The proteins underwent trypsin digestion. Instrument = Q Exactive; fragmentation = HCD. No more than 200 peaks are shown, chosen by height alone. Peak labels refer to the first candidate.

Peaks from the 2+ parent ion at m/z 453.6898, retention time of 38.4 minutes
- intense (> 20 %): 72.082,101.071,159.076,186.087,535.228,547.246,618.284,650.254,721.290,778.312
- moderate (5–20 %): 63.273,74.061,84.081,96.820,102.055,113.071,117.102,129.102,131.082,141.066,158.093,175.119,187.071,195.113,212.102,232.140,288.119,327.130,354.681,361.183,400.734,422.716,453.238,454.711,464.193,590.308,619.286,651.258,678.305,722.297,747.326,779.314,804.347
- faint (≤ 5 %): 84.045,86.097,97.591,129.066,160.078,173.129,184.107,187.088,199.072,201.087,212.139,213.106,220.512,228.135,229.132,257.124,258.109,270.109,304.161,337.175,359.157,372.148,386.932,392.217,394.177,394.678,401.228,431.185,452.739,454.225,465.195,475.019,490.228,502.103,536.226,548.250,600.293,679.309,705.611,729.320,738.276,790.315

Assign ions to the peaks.
y1 +R 175.12
y2 +E 304.16
y3 +C[+57.0215] 464.19
y4 +A 535.23
y5 +D 650.25
y6 +A 721.29
y7 +G 778.31
b1 +[+57.0215]-A 129.07
b2 +G 186.09
b3 +A 257.12
b4 +D 372.15
a1 101.07
a2 158.09
a3 229.13
int AD-CO 159.08
int AD 187.07
int ADA 258.11
immonium E-H2O 84.05
immonium E 102.06
int AD-CO iso1 160.08
y3 iso1 465.20
y5 iso1 651.26
y6 iso1 722.30
y7 iso1 779.31

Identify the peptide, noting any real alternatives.
[+57.0215]-AGADAC[+57.0215]ER (confidence 0.85)

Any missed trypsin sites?
Zero missed sites.

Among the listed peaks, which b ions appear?
b1, b2, b3 and b4.